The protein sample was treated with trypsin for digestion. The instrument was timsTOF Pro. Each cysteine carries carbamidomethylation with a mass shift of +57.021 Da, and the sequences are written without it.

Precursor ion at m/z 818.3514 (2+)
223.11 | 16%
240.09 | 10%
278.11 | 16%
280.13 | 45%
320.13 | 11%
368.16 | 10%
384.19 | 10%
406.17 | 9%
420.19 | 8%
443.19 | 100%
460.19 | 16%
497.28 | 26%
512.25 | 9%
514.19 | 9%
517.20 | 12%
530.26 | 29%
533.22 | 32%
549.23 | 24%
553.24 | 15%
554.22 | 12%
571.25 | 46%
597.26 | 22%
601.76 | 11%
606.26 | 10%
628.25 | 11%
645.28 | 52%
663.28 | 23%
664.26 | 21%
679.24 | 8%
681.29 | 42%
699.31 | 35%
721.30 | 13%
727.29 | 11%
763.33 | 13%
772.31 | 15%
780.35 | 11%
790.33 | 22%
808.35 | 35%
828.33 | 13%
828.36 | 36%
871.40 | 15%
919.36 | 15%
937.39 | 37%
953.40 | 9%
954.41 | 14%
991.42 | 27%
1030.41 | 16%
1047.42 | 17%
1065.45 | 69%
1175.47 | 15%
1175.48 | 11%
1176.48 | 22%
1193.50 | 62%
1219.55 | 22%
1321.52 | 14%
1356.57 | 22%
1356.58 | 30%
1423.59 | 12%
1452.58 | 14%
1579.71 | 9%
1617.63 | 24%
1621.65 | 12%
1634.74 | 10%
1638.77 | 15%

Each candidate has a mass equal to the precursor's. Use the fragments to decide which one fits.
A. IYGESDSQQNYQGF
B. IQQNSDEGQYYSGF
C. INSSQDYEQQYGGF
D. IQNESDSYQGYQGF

Candidate C: INSSQDYEQQYGGF.

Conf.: confident, 99%
Peak assignments: 223.11: y(2), 280.13: y(3), 384.19: b(4)-H2O, 406.17: internal QYGG, 443.19: y(4), 512.25: b(5)-H2O, 530.26: b(5), 549.23: internal YEQQ, 554.22: y(5)-NH3, 571.25: y(5), 628.25: b(6)-NH3, 645.28: b(6), 699.31: y(6), 780.35: a(7), 790.33: b(7)-H2O, 808.35: b(7), 828.36: y(7), 937.39: b(8), 991.42: y(8), 1065.45: b(9), 1175.48: b(10)-H2O, 1176.48: b(10)-NH3, 1193.50: b(10), 1321.52: y(11), 1356.57: b(11), 1452.58: b(13)-H2O